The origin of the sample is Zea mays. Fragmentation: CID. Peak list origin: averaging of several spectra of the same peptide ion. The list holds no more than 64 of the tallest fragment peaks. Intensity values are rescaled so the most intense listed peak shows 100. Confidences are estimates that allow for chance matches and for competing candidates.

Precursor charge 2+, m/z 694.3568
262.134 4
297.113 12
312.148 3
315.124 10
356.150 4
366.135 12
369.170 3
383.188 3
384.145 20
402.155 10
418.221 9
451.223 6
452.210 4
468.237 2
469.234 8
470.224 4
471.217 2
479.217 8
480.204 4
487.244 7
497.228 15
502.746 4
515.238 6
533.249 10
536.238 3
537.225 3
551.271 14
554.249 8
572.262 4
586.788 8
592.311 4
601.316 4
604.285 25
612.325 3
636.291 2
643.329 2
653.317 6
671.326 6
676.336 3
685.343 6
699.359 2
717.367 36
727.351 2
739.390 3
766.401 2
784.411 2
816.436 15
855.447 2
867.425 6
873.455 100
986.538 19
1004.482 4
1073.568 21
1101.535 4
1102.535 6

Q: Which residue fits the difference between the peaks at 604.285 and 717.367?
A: Delta = 113.082; match: leucine or isoleucine (L/I) (residue mass 113.084).

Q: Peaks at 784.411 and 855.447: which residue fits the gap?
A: The step is 71.036; alanine (A) has residue mass 71.037 and matches it.

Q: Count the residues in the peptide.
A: Length: 14 residues.

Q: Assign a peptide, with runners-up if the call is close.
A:
- EGQSIGVIADGVDK, probability 0.99

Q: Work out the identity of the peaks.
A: 262.134 = y2+, 418.221 = y4+, 533.249 = y5+, 604.285 = y6+, 717.367 = y7+, 816.436 = y8+, 873.455 = y9+, 986.538 = y10+, 1073.568 = y11+, 601.316 = y12++, 315.124 = b3+, 402.155 = b4+, 515.238 = b5+, 572.262 = b6+, 671.326 = b7+, 784.411 = b8+, 855.447 = b9+, 699.359 = y7-H2O+, 592.311 = y12-H2O++, 297.113 = b3-H2O+, 384.145 = b4-H2O+, 497.228 = b5-H2O+, 554.249 = b6-H2O+, 653.317 = b7-H2O+, 766.401 = b8-H2O+, 487.244 = a5+, 643.329 = a7+, 685.343 = p-H2O++